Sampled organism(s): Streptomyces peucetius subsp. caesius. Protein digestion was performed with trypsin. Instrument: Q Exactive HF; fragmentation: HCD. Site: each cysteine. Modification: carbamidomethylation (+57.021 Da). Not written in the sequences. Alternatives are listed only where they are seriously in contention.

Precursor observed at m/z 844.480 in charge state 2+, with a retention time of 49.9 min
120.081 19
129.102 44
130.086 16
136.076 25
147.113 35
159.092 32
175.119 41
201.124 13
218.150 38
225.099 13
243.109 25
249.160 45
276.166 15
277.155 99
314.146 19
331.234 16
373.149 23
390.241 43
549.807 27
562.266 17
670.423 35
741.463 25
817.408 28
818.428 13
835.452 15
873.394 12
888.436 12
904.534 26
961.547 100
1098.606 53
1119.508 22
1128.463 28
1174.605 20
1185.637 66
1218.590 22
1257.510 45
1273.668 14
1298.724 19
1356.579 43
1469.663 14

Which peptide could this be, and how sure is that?
IYLLSHGYAPVVTVR, probability 99%

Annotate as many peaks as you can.
y9: 961.55
b2: 277.16
y11: 1185.64
y10: 1098.61
a2: 249.16
b3: 390.24
y1: 175.12
y6: 670.42
y10++: 549.81
y8: 904.53
y7: 741.46
immonium Y: 136.08
y12: 1298.72
internal LS: 201.12
internal SH: 225.10
Probable second peptide in the scan: ADWVVCAAPLTDDTR (2+), giving y2 276.17, b3 373.15, y7 817.41, b8 873.39, y10 1119.51